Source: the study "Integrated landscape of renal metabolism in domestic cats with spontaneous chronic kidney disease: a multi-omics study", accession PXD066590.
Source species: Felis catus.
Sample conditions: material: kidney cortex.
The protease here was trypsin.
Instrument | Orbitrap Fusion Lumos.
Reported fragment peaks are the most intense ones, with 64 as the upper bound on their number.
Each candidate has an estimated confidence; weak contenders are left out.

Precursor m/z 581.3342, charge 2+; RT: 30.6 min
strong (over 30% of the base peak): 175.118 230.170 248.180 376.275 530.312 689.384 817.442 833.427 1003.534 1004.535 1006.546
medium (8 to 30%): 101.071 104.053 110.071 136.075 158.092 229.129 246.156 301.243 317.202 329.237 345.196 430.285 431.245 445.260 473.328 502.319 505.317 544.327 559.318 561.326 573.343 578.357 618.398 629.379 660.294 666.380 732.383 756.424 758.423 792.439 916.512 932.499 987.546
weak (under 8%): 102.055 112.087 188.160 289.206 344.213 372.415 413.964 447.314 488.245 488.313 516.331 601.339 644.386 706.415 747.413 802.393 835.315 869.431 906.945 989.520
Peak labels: 230.17 is cleaved tag, 175.12 is y1, 833.43 is y7, 817.44 is b5, 689.38 is b4, 561.33 is b3, 916.51 is b6, 301.24 is a1, 987.55 is b7, 430.29 is b2, 329.24 is b1, 101.07 is imm. Q, 732.38 is y6, 158.09 is y1-NH3, 104.05 is imm. M, 229.13 is y2-NH3, 246.16 is y2, 112.09 is imm. R-NH3, 601.34 is y5
Peptide call: (+229.16)-VTMQQVAR [99%]
Molecular formula: C46[13C]4H89N14[15N]O14S
Backbone bonds with an ion: 7 of 7
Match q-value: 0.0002
Source protein: Calcium uptake protein 1, mitochondrial (MICU1, A0ABI7YG25)
Protein positions: 454-461
Taxon: Felis catus
Order taken from the database: none